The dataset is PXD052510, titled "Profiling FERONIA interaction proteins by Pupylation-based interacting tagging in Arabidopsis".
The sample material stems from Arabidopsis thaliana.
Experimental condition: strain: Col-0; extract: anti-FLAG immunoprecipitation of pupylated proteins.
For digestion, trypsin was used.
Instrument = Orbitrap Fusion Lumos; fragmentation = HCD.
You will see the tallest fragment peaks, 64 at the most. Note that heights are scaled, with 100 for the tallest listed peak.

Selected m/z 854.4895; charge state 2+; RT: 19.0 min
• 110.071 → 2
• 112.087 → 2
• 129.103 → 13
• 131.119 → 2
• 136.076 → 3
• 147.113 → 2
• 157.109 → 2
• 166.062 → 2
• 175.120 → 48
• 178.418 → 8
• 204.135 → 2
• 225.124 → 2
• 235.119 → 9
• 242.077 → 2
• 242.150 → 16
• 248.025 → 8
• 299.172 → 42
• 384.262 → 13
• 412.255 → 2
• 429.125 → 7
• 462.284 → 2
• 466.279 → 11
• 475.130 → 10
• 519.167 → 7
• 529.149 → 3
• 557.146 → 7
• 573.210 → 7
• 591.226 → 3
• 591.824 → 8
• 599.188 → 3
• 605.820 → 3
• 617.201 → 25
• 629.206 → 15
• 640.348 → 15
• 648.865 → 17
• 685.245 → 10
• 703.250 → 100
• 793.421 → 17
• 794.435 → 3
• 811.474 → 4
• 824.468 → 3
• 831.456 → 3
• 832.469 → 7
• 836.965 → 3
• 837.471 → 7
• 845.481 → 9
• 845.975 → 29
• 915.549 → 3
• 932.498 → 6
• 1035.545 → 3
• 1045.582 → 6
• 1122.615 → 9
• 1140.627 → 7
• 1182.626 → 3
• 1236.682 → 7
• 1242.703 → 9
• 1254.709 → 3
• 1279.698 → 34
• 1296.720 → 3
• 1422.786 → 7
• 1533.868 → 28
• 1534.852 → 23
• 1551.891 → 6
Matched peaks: 175.120 y1 +R, 466.279 y3 +YK, 793.421 y6 +PTE, 1296.720 y10, 648.865 y10 2+, 242.150 b2 +IQ, 299.172 b3 +G, 412.255 b4 +I, 915.549 b8, 1242.703 b11 +PTE, 1533.868 b13 +YK, 157.109 y1-H2O, 932.498 y7-NH3, 1045.582 y8-NH3, 1182.626 y9-NH3, 591.824 y9-NH3 2+, 1279.698 y10-NH3, 640.348 y10-NH3 2+, 225.124 b2-NH3, 384.262 a4, 845.481 precursor-H2O 2+, 845.975 precursor-NH3 2+, 235.119 internal-PH, 110.071 immonium H, 112.087 immonium R-NH3, 136.076 immonium Y
Top hit: IQGIPHLRPTEYKR
Reliability: 0.90
Other contenders: n/a
Molecular formula: C77H126N24O20; Matched intensity: 50%; Bonds covered: 6 of 13; Protein: Large ribosomal subunit protein eL34y (RPL34B, Q9FE65); Protein's organism: Arabidopsis thaliana; Order taken from the database: I1-Q2, P5-R8, P9-E11, Y12-K13